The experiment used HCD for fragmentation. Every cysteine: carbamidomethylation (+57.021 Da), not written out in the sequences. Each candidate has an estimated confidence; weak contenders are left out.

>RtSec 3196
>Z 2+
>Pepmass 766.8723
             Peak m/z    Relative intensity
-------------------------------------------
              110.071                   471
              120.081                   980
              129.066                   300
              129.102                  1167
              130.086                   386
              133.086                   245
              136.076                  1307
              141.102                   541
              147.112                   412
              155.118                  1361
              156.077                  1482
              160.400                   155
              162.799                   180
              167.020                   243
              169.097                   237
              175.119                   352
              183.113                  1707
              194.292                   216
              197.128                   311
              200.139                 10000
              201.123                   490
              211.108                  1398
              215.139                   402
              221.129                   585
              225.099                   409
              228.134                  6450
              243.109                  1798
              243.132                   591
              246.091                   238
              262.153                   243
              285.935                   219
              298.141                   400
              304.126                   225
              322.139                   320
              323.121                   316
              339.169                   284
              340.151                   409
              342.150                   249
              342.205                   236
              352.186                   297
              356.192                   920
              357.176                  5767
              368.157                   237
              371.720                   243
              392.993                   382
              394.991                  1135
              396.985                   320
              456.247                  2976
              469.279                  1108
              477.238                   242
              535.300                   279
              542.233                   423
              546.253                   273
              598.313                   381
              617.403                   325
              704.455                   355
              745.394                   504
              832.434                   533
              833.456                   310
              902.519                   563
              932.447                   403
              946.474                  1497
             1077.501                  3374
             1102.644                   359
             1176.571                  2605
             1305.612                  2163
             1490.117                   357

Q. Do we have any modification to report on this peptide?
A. No, nothing to report.

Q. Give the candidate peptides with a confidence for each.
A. NIEVMNSFELLSH
Est. probability: 99%

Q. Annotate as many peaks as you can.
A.
| m/z | ion |
|---|---|
| 110.07 | H immonium |
| 120.08 | F immonium |
| 156.08 | y1 |
| 183.11 | internal LS-H2O |
| 200.14 | a2 |
| 201.12 | internal LS |
| 211.11 | b2-NH3 |
| 215.14 | internal IE-CO |
| 225.10 | y2-H2O |
| 228.13 | b2 |
| 243.11 | y2 |
| 243.13 | internal IE |
| 246.09 | internal MN |
| 339.17 | b3-H2O |
| 340.15 | b3-NH3 |
| 342.21 | internal IEV |
| 356.19 | y3 |
| 357.18 | b3 |
| 456.25 | b4 |
| 469.28 | y4 |
| 477.24 | internal SFEL |
| 598.31 | y5 |
| 745.39 | y6 |
| 946.47 | y8 |
| 1077.50 | y9 |
| 1176.57 | y10 |
| 1305.61 | y11 |

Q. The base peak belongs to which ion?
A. What appears at m/z 200.139 is a2, namely the first 2 residues (NI), charge 1+, minus CO.